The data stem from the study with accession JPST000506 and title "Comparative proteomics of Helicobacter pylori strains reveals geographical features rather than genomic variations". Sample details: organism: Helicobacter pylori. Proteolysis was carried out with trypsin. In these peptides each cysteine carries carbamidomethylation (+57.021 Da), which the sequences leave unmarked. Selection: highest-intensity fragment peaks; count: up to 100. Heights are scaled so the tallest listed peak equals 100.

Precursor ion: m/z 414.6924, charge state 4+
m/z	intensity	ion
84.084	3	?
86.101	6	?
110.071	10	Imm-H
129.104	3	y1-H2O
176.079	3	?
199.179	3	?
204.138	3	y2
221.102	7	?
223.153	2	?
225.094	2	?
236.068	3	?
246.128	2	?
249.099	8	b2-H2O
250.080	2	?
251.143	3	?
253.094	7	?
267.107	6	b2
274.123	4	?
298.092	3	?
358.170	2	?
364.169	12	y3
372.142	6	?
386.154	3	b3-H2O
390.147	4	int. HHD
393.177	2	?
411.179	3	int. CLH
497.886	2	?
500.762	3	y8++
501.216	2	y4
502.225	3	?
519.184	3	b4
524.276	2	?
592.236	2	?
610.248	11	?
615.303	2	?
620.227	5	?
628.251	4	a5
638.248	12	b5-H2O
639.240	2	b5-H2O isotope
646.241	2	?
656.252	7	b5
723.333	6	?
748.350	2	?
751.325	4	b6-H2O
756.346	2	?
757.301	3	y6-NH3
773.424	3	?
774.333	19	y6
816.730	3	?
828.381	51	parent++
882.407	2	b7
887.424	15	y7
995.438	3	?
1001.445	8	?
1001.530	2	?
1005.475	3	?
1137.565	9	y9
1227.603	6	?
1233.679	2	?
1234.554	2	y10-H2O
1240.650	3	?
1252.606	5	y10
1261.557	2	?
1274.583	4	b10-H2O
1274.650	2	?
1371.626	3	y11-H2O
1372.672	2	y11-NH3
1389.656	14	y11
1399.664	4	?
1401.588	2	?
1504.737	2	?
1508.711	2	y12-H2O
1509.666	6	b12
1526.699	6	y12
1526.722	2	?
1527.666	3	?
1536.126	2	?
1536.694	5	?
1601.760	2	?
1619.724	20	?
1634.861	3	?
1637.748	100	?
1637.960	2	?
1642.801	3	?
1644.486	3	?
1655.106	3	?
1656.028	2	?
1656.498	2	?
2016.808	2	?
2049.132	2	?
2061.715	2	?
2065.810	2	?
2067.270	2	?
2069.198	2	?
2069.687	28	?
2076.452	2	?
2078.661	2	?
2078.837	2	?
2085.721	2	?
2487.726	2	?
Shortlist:
  EHHDHIICLHCGK [99%]
Monoisotopic mass: 1654.7457 Da
Explained intensity: 40%
Bonds covered: 11 of 12
Protein's organism: Helicobacter pylori